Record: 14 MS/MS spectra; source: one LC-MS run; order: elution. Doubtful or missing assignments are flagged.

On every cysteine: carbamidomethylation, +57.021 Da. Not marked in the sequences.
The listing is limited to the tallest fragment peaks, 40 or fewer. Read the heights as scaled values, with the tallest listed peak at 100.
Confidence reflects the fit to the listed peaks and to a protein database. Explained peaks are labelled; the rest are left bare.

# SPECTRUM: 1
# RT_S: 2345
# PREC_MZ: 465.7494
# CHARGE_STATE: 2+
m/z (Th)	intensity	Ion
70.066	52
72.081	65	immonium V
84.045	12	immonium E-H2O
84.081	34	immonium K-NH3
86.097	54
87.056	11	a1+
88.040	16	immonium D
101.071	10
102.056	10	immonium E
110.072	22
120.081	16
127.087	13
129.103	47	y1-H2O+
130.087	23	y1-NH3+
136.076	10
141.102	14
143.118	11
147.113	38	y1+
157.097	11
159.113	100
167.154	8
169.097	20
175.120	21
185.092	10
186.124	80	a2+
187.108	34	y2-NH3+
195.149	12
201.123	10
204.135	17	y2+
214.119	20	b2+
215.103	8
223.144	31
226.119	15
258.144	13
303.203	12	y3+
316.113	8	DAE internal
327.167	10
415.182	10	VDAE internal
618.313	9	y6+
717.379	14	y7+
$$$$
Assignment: NVVDAEVGK
Probability: 99%
Source protein: Large ribosomal subunit protein mL44 (mrpl-44, P34384); Position in protein: 354-362

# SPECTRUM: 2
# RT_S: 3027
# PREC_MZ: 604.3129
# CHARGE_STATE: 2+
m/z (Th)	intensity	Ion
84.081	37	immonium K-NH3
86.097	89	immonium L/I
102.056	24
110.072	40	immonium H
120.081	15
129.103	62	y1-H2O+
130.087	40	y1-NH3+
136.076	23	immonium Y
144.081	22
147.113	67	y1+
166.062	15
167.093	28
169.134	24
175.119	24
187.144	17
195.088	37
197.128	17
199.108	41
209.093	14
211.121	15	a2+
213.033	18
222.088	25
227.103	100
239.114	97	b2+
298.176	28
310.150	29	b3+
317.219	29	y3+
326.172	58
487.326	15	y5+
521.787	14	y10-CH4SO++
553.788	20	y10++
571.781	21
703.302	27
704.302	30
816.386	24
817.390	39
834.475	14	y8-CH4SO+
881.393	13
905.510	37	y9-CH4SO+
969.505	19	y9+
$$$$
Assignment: THAM[+15.9949]TYGIGLK
Probability: 99%
Source protein: Electron transfer flavoprotein-ubiquinone oxidoreductase, mitochondrial (let-721, Q11190); Position in protein: 246-256

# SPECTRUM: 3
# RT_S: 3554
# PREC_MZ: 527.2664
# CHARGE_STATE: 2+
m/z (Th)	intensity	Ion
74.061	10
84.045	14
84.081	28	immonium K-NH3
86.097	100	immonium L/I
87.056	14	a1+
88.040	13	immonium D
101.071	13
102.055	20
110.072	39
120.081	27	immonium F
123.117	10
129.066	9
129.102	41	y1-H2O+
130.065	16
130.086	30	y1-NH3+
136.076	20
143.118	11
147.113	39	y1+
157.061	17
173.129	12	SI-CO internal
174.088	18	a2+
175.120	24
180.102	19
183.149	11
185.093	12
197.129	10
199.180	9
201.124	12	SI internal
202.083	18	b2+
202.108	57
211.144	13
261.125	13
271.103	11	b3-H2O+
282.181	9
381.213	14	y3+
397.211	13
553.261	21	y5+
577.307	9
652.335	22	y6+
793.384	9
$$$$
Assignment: NSSIVGDSFK
Probability: 99%
Source protein: Protein lin-41 (lin-41, Q9U489); Position in protein: 697-706

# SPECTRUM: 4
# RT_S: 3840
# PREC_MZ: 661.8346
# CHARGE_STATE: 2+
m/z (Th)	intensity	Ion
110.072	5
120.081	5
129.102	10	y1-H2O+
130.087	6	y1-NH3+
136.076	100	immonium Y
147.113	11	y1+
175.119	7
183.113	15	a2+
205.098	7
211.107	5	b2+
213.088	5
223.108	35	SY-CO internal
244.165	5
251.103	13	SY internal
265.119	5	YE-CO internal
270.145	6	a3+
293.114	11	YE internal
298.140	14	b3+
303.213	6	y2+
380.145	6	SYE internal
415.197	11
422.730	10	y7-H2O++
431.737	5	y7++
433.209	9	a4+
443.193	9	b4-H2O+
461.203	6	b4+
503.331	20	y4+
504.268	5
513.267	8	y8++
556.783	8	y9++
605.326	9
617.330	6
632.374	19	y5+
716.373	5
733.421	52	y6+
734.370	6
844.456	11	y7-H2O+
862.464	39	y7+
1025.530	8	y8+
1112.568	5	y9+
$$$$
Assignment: [-17.0265]-QVSYETESLRK
Probability: 99%
Source protein: Nematode cuticle collagen N-terminal domain-containing protein (col-101, O45105); Position in protein: 21-31

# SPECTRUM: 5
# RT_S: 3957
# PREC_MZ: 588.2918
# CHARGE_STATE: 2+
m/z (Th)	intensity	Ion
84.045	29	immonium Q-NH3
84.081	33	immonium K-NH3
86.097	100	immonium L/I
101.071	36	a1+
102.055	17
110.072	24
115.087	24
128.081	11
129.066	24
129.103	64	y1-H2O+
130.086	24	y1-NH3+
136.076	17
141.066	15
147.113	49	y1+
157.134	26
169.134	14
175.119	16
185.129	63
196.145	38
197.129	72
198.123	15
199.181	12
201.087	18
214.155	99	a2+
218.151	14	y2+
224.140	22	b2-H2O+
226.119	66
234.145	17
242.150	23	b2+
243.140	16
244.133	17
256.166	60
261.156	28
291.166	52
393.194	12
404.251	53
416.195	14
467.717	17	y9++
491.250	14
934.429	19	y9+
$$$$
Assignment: QLPNVM[+15.9949]SDGAK
Probability: 90%
Source protein: Phosphoethanolamine N-methyltransferase 1 (pmt-1, Q23552); Position in protein: 398-408

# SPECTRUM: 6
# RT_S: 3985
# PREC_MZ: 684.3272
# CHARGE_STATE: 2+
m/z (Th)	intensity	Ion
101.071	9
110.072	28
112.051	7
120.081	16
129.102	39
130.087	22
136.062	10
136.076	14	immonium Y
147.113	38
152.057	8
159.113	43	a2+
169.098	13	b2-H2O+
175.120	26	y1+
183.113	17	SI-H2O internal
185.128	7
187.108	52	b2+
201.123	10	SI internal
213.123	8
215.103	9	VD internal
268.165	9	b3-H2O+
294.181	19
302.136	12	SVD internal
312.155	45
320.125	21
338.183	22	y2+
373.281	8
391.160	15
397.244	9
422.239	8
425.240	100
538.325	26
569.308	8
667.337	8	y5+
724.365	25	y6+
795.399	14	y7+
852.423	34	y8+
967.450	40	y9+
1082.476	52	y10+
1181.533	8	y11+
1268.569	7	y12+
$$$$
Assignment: VSVDDGAGSIEYR
Probability: 99%
Source protein: rRNA 2'-O-methyltransferase fibrillarin (fib-1, Q22053); Position in protein: 154-166

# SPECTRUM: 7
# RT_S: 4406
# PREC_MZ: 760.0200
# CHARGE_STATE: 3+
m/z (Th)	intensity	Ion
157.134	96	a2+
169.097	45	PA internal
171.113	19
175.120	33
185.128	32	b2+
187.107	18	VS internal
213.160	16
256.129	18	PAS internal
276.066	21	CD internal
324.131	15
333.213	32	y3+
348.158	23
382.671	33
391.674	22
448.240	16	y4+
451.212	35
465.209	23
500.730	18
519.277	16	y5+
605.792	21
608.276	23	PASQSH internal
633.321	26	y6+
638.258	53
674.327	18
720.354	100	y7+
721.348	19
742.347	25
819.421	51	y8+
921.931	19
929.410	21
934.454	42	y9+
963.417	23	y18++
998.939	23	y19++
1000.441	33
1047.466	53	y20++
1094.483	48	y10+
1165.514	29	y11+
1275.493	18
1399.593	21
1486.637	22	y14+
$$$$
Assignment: ALPASQSHSSFACDVSNADSVK
Probability: 99%
Source protein: (3R)-3-hydroxyacyl-CoA dehydrogenase (dhs-25, Q19246); Position in protein: 50-71

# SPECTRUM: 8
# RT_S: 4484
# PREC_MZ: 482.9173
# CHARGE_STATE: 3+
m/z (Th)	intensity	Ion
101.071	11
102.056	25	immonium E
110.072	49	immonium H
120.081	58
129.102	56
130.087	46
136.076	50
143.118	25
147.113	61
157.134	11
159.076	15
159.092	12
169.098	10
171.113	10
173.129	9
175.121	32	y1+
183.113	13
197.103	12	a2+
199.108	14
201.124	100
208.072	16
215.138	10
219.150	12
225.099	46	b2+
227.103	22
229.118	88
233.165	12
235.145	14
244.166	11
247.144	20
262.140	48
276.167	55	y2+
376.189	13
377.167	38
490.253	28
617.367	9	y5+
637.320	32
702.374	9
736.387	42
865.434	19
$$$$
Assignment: SHPEIEHLLDTR
Probability: 90%
Source protein: Ribosomal RNA-processing protein 12-like conserved domain-containing protein (CELE_Y46E12BL.2, Q965N8); Position in protein: 797-808
Another precursor seems to contribute: VEVFIDDK (2+, m/z 482.75): 147.113 = y1+, 229.118 = b2+, 262.140 = y2+, 377.167 = y3+, 490.253 = y4+, 637.320 = y5+, 736.387 = y6+, 865.434 = y7+

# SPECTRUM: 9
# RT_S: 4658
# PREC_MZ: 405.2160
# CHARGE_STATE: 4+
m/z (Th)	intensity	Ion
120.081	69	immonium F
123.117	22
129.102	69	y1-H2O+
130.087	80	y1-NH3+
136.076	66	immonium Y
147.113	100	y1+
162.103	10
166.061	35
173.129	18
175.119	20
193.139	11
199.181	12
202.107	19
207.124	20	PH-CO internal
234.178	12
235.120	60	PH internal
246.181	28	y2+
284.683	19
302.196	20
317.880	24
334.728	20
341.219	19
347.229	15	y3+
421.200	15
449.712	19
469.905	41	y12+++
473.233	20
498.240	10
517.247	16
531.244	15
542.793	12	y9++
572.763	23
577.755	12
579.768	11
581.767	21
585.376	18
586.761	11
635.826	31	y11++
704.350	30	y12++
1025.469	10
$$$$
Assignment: LPHGEVRFDGYTVK
Probability: 90%

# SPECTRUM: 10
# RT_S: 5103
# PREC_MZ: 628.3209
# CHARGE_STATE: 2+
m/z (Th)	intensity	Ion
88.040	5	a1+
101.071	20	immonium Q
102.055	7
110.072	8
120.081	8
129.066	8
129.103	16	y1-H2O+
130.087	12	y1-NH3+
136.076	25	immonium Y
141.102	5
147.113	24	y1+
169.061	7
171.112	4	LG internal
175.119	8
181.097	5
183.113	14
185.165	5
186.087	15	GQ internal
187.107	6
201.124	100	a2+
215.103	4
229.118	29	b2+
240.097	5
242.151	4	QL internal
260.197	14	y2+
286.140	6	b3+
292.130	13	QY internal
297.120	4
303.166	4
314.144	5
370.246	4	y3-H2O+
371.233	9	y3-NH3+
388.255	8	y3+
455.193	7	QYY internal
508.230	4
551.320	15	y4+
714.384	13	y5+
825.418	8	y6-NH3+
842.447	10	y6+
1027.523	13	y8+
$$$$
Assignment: DLGQQYYQLK
Probability: 99%
Source protein: Calponin-homology (CH) domain-containing protein (fln-1, U4PBJ9); Position in protein: 1808-1817

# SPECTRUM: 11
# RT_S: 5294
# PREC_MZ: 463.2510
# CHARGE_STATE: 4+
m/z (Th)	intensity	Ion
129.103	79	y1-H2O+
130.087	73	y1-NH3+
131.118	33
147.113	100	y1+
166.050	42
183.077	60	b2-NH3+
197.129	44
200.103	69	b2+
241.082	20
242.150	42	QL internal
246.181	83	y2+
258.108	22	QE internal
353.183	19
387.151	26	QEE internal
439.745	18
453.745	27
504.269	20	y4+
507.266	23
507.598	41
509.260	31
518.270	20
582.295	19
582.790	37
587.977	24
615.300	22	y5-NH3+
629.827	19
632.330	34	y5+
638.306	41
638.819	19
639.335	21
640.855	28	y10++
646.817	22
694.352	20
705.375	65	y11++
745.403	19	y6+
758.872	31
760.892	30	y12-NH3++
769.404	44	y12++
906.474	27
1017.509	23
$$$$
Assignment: AQLQELREHIQEEVK
Probability: 99%
Source protein: ATPase inhibitor mai-2, mitochondrial (mai-2, O44441); Position in protein: 62-76

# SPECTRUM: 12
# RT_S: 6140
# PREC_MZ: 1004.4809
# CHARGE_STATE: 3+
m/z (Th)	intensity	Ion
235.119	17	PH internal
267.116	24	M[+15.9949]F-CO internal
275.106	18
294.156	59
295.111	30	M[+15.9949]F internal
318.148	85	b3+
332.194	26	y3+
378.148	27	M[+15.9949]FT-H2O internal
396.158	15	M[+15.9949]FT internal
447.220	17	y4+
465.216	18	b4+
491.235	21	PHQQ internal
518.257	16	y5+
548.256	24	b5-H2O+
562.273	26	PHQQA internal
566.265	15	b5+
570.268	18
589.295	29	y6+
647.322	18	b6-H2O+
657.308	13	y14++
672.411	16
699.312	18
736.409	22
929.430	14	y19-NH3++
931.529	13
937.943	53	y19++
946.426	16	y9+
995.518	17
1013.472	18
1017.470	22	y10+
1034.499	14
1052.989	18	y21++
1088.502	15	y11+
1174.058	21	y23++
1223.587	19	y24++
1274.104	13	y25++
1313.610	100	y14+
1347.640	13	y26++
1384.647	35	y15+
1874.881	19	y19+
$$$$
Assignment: AVM[+15.9949]FTVEITEPHQQAPGAAANQDAADNAK
Probability: 99%
Source protein: Suppressor/enhancer of lin-12 protein 9 (sel-9, O17528); Position in protein: 103-131

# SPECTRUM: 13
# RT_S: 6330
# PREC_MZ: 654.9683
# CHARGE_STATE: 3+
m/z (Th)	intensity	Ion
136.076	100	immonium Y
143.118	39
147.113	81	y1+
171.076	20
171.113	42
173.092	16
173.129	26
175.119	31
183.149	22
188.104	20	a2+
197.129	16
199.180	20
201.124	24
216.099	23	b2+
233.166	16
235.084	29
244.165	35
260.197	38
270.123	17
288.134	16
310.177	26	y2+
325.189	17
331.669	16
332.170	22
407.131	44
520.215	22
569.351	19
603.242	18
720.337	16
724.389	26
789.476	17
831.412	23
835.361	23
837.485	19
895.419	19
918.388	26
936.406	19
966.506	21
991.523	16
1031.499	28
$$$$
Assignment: NTFIGYFHDENSVEYK
Probability: 60%

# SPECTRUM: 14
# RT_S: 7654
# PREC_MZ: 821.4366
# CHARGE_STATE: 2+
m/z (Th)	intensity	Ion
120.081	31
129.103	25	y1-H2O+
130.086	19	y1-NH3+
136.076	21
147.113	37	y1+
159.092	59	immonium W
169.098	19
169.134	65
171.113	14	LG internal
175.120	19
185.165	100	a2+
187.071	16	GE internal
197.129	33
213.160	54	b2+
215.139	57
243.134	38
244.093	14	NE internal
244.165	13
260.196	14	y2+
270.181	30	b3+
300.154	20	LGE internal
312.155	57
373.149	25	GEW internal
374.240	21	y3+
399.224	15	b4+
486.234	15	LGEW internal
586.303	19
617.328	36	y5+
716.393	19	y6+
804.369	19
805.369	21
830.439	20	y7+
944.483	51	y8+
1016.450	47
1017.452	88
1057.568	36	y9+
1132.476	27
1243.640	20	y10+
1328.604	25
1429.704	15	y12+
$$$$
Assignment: VLGEWLNNVNENIK
Probability: 99%
Source protein: DRIM domain-containing protein (utp-20, Q19545); Position in protein: 774-787

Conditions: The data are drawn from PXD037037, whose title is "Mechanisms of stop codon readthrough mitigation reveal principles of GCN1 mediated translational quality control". Organisms in this study: Caenorhabditis elegans and Homo sapiens. Protease used: trypsin. These are HCD spectra acquired on Q Exactive HF.